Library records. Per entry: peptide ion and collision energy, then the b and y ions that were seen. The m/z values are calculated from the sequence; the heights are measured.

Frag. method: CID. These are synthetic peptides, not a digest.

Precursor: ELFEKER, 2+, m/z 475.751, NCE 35
175.119 177 y1+
243.134 169 b2+
281.153 12 y4++
304.162 251 y2+
324.174 3 b5++
354.687 999 y5++
388.695 3 b6++
390.202 36 b3+
411.229 596 y6++
432.257 501 y3+
519.245 62 b4+
561.299 467 y4+
647.340 26 b5+
708.367 991 y5+
776.383 123 b6+
821.452 7 y6+

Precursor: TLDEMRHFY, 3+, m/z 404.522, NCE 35
182.081 59 y1+
215.139 105 b2+
311.658 16 y4++
329.150 29 y2+
330.166 22 b3+
377.179 127 y5++
441.700 30 y6++
442.208 46 b7++
459.209 17 b4+
466.208 8 y3+
499.213 999 y7++
515.742 40 b8++
555.755 292 y8++
590.249 1 b5+
622.310 102 y4+
746.350 2 b6+
753.350 3 y5+
882.393 1 y6+
883.409 3 b7+
997.420 1 y7+

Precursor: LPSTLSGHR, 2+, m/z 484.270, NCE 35
175.119 48 y1+
211.144 58 b2+
285.161 12 y5++
298.176 32 b3+
312.178 21 y2+
335.685 10 y6++
369.199 104 y3+
379.201 142 y7++
397.214 13 b8++
399.224 57 b4+
427.728 999 y8++
456.231 317 y4+
512.308 52 b5+
569.315 125 y5+
599.340 23 b6+
656.361 4 b7+
670.363 120 y6+
757.395 340 y7+
793.420 56 b8+
854.448 59 y8+

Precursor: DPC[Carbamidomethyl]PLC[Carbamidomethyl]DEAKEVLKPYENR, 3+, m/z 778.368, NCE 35
289.162 36 y2+
291.138 1 y4++
339.664 4 y5++
373.118 56 b3+
403.711 12 y6++
418.204 2 y3+
460.253 8 y7++
470.170 10 b4+
509.788 9 y8++
574.309 12 y9++
581.268 7 y4+
583.254 12 b5+
593.747 5 b10++
638.356 14 y10++
658.268 24 b11++
673.875 19 y11++
678.321 226 y5+
707.802 466 b12++
738.396 38 y12++
743.285 25 b6+
764.345 37 b13++
806.416 55 y6+
828.392 23 b14++
858.312 11 b7+
875.925 74 y14++
876.918 23 b15++
919.500 49 y7+
932.467 51 y15++
958.450 2 b16++
980.993 999 y16++
987.355 10 b8+
1018.568 13 y8+
1058.392 17 b9+
1079.993 7 b18++
1147.611 7 y9+
1186.487 6 b10+
1275.706 1 y10+
1315.529 15 b11+
1346.743 1 y11+
1414.598 11 b12+
1475.785 1 y12+
1527.682 20 b13+
1655.777 1 b14+
1750.843 1 y14+

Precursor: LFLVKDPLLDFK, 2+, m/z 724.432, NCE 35
261.160 97 b2+
294.181 104 y2+
358.721 14 b6++
366.718 18 y6++
374.244 108 b3+
407.247 14 b7++
409.208 34 y3+
424.232 9 y7++
473.312 65 b4+
488.279 33 y8++
520.331 9 b9++
522.292 60 y4+
594.355 130 y10++
601.407 59 b5+
635.376 70 y5+
651.379 68 b11++
667.890 999 y11++
732.429 195 y6+
813.487 20 b7+
847.456 219 y7+
926.571 29 b8+
975.551 212 y8+
1039.655 56 b9+
1074.619 120 y9+
1154.682 125 b10+
1187.703 58 y10+
1301.750 34 b11+
1334.772 3 y11+